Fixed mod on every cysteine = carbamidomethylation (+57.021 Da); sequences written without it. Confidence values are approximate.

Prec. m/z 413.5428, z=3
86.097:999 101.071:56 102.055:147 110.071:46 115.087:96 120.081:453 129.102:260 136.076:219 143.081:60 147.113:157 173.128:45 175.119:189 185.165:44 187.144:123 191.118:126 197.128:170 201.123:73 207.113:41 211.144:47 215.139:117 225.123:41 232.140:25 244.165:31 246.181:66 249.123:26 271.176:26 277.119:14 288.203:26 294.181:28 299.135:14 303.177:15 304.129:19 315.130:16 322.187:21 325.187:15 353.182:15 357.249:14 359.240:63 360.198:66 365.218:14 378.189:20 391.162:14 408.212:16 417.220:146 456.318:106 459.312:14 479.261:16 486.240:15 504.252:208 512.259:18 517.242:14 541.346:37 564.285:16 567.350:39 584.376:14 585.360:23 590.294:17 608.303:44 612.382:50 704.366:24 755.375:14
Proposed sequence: AAFSSASISGGAGR - 0.99
Theoretical neutral mass: 1237.6051 Da
Precursor error: +1.2 ppm
Intensity explained: 50%
Backbone bonds with an ion: 8 of 13
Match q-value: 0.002
Neutral mass: 1237.607 Da
Order not fixed by the main ion series: F3-A6, S7-I8
Identified fragments:
- 175.119: y_1
- 232.140: y_2
- 303.177: y_3
- 360.198: y_4
- 417.220: y_5
- 504.252: y_6
- 704.366: y_8
- 143.081: b_2
- 486.240: y_6-H2O
- 517.242: b_6-H2O
- 115.087: a_2
- 173.128: int SI-CO
- 201.123: int SI
- 86.097: immonium L/I
- 120.081: immonium F

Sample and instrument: Origin (species): Capra hircus. Conditions of this sample: material: rumen fluid. enzyme=trypsin. Spectra were acquired on Q Exactive HF.